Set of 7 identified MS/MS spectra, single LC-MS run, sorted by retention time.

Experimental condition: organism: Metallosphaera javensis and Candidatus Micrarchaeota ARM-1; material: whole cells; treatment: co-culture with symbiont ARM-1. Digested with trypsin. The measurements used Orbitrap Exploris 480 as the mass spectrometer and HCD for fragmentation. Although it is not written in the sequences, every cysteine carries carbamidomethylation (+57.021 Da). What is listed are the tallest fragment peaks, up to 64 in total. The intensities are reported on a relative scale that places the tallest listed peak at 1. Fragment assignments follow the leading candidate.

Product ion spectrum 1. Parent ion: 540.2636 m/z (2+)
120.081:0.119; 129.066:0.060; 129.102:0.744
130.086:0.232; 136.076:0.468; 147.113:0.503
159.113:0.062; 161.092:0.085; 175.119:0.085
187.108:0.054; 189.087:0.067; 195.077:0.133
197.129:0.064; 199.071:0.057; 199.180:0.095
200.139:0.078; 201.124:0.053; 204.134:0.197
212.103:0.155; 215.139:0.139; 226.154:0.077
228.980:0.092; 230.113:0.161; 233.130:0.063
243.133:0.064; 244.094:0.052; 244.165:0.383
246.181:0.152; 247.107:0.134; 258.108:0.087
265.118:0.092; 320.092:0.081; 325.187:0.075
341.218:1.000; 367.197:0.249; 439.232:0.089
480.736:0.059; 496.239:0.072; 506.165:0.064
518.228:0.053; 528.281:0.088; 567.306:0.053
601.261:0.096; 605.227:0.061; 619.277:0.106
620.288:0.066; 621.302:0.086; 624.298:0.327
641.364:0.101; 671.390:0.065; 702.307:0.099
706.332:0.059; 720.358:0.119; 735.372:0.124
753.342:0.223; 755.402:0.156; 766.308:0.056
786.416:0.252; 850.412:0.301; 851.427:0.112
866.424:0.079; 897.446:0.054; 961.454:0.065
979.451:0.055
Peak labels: y1-H2O (129.102), y1-NH3 (130.086), y1 (147.113), b2-H2O (212.103), b2 (230.113), y2 (246.181), y8-H2O²⁺ (480.736), y6-CH4SO (671.390), y7-CH4SO (786.416), y7 (850.412)
Best candidate: TQDGM[Oxidation]WVVK - 0.99

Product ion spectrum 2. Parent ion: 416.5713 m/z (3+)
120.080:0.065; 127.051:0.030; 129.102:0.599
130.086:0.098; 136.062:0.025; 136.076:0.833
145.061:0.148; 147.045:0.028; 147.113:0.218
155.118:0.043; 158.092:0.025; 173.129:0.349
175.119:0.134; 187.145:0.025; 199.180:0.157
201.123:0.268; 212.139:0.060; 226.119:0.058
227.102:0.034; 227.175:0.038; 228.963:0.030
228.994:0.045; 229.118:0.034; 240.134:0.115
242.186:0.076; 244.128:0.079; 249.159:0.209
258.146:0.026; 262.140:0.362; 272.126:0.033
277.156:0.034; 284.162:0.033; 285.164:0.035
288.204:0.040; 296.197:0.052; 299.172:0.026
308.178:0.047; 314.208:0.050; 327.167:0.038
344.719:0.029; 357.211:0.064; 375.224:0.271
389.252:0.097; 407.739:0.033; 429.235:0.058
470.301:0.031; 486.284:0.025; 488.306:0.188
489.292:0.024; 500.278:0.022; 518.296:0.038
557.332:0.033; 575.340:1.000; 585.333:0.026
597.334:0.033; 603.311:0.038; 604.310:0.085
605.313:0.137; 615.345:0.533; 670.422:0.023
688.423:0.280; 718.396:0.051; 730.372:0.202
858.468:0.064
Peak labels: imm Y (136.076), y1-NH3 (158.092), y1 (175.119), a2 (249.159), b2 (277.156), y2 (288.204), y5-H2O²⁺ (299.172), y5²⁺ (308.178), y3 (389.252), internal LLKD (470.301), y8²⁺ (486.284), y4-H2O (500.278), y4 (518.296), y5-H2O (597.334), y5 (615.345), y6 (730.372), y7 (858.468)
Best candidate: YLLKDPETLR - 0.99

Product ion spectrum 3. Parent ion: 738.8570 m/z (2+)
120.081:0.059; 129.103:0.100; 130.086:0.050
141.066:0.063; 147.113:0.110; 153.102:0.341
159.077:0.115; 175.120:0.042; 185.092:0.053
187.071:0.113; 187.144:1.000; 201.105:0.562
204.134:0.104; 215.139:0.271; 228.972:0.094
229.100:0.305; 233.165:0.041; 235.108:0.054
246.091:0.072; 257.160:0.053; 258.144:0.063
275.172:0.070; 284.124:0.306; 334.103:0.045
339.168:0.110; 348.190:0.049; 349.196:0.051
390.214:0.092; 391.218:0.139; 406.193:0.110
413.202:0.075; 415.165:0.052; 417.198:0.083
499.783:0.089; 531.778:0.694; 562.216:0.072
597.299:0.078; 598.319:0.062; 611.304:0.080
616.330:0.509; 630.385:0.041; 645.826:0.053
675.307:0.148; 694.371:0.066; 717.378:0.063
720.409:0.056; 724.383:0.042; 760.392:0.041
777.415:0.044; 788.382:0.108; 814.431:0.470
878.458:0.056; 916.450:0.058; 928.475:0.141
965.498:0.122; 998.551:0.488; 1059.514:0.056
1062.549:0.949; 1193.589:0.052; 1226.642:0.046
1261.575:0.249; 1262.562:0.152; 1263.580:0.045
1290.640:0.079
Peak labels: y1-H2O (129.103), y1-NH3 (130.086), y1 (147.113), a2 (159.077), b2 (187.071), y2-H2O (257.160), y2-NH3 (258.144), y2 (275.172), b3 (284.124), b4 (415.165), y9-CH4SO²⁺ (499.783), y9²⁺ (531.778), internal PSTM[Oxidation]E (562.216), y10²⁺ (597.299), y5 (630.385), y11²⁺ (645.826), y6-NH3 (760.392), y6 (777.415), y7 (878.458), y8 (965.498), y9-CH4SO (998.551), y9 (1062.549), y10 (1193.589), y11-CH4SO (1226.642), y11 (1290.640)
Best candidate: GEPMPSTM[Oxidation]ELIQK - 0.99

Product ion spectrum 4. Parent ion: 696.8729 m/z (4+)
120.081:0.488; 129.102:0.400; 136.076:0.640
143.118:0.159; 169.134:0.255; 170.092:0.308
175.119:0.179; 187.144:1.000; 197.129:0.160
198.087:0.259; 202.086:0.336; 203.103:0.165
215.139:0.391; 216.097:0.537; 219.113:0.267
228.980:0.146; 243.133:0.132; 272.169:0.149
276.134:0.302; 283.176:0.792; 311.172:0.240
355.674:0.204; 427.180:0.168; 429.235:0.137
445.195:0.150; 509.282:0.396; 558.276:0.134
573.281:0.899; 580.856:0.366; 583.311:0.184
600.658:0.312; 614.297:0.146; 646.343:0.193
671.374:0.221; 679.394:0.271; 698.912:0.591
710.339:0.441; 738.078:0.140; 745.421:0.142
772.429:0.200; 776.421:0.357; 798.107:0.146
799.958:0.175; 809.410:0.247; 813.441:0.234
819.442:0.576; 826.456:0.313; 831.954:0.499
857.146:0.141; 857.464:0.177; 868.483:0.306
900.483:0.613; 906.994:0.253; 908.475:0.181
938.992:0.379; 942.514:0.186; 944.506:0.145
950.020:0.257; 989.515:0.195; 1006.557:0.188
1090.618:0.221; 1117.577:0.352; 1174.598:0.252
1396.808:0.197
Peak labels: y1 (175.119), b3-H2O (198.087), b3 (216.097), y2 (272.169), b4-H2O (311.172), y6²⁺ (355.674), internal DSIL (429.235), internal IEDS (445.195), y5-CH4SO (509.282), y5 (573.281), y10²⁺ (583.311), y16³⁺ (600.658), y6-CH4SO (646.343), y18³⁺ (671.374), y6 (710.339), b21³⁺ (738.078), y21³⁺ (776.421), y15-CH4SO²⁺ (799.958), y7 (809.410), y22³⁺ (819.442), y15²⁺ (831.954), y16-CH4SO²⁺ (868.483), y16²⁺ (900.483), y8 (908.475), b18²⁺ (938.992), y17²⁺ (950.020), y18²⁺ (1006.557)
Best candidate: GGTIEDSILVHGLVLDKEVVHPGM[Oxidation]PR - 0.98

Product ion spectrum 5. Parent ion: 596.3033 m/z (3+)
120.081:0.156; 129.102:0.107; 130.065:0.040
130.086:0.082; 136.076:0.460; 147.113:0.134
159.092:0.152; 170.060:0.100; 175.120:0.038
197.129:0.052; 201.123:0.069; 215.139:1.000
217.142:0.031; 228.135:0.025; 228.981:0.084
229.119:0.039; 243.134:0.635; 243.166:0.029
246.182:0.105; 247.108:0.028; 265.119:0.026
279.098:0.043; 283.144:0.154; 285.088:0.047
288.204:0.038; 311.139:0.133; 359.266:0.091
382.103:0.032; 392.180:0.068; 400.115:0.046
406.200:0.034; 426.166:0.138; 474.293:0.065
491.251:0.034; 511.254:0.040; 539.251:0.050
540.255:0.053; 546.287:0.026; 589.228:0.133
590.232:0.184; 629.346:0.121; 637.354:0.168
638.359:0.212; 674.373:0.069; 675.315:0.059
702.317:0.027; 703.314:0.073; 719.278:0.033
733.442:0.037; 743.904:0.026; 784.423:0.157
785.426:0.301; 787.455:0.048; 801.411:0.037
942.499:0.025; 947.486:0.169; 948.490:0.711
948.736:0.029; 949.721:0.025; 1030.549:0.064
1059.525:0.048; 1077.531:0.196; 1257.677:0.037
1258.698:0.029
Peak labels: imm W (159.092), y1 (175.120), y2 (288.204), y4 (546.287), y11²⁺ (629.346), y5 (674.373), y6 (787.455), y8 (1030.549), y11 (1257.677)
Best candidate: WDDIGGLNEIKEELR - 0.90

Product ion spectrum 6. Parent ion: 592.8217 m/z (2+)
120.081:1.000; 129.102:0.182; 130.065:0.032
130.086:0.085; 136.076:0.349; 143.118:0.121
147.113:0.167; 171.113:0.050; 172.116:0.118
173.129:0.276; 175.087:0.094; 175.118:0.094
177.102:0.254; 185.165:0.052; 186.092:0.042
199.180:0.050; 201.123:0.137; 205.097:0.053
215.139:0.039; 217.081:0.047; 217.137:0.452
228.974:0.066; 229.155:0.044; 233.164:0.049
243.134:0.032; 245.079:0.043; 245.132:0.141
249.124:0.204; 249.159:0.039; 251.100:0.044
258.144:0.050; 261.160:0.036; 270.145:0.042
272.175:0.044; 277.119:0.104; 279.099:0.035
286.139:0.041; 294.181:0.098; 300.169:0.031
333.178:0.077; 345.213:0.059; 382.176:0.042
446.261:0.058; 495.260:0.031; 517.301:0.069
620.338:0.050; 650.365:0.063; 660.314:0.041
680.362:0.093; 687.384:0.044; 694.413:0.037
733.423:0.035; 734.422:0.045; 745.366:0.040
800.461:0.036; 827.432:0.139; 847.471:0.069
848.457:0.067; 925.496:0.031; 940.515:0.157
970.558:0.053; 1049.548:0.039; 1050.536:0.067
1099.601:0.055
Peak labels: imm F (120.081), y1-H2O (129.102), y1-NH3 (130.086), imm Y (136.076), internal IG-CO (143.118), y1 (147.113), internal IG (171.113), a2 (217.137), internal IF-CO (233.164), b2 (245.132), y2-H2O (258.144), internal IF (261.160), y3 (333.178), internal FYA (382.176), y4 (446.261), internal IFYA (495.260), y5 (517.301), y6 (680.362), y7 (827.432), y8 (940.515)
Best candidate: MIIFYAIGEK - 0.99

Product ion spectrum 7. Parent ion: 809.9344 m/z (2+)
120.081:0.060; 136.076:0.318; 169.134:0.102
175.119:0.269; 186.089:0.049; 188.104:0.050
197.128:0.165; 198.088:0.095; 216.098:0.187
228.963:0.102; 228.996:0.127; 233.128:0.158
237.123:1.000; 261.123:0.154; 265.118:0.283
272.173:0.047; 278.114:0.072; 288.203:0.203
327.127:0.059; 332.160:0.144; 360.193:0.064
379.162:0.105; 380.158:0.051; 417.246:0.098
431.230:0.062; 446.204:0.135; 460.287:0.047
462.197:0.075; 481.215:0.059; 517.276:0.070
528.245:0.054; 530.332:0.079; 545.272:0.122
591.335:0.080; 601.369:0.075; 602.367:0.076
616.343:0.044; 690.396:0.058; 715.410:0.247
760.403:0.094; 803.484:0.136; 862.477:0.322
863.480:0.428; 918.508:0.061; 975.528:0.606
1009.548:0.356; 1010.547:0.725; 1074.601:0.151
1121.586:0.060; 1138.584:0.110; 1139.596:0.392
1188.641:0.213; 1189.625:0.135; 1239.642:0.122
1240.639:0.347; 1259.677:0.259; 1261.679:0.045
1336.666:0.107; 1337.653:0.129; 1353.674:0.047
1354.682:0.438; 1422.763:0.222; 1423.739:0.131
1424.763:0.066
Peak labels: imm Y (136.076), a2 (169.134), y1 (175.119), b2 (197.128), internal PYA (332.160), b3 (360.193), b4 (431.230), internal PYAN (446.204), y4 (460.287), a5 (517.276), b5-NH3 (528.245), b5 (545.272), y5 (591.335), y6 (690.396), y14²⁺ (760.403), y7 (803.484), y8 (918.508), y9 (975.528), y10 (1074.601), y11 (1188.641), b12-H2O (1240.639), y12 (1259.677)
Best candidate: VPYANVGDLVMVSVR - 0.99
Probably co-isolated: TYNTEFFNALELR (2+, m/z 809.40): b2 (265.118), y2 (288.203), b3 (379.162), y3 (417.246), y4 (530.332), y5 (601.369), y6 (715.410), y7 (862.477), y8 (1009.548), y9 (1138.584), y10 (1239.642), y11 (1353.674)